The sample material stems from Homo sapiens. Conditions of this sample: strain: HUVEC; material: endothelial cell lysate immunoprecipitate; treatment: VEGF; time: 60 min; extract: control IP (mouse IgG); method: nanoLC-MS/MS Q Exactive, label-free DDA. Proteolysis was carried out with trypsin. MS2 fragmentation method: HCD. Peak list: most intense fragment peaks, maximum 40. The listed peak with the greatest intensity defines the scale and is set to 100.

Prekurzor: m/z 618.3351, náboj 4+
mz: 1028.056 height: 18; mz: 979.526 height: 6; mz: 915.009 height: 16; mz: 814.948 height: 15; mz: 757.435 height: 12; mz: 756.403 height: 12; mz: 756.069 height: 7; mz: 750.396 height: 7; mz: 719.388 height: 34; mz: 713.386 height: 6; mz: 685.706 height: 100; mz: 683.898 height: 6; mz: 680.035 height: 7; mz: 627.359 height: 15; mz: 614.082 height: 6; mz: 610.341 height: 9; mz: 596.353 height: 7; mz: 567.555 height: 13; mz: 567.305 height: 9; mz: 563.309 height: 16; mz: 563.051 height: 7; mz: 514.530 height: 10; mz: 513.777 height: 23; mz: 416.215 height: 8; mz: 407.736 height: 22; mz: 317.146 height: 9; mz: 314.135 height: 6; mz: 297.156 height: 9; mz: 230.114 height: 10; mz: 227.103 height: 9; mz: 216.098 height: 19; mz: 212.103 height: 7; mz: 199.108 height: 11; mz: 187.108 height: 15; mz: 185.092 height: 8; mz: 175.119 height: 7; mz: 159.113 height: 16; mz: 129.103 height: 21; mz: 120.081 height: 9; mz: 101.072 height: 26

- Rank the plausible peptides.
  VSQTPESLDFLKVPDQGAAGVRR
Assignment confidence: 99%

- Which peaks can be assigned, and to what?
  - 175.119: y1
- 407.736: y8++
- 513.777: y10++
- 563.309: y11++
- 627.359: y12++
- 683.898: y13++
- 757.435: y14++
- 814.948: y15++
- 915.009: y17++
- 610.341: y17+++
- 979.526: y18++
- 1028.056: y19++
- 685.706: y19+++
- 719.388: y20+++
- 187.108: b2
- 416.215: b4
- 297.156: b3-H2O
- 159.113: a2
- 614.082: parent-NH3++++
- 199.108: int TP
- 212.103: int QT-H2O
- 216.098: int SQ
- 227.103: int PE
- 230.114: int QT
- 314.135: int PES
- 317.146: int SQT
- 101.072: immonium Q
- 120.081: immonium F

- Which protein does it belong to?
  Unconventional myosin-Ie (MYO1E, Q12965), residues 1008 to 1030.

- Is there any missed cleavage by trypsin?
  Missed after K12 and R22; count 2.

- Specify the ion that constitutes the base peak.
  m/z 685.706 is due to y19+++, that is, the last 19 residues (PESLDFLKVPDQGAAGVRR), charge 3+.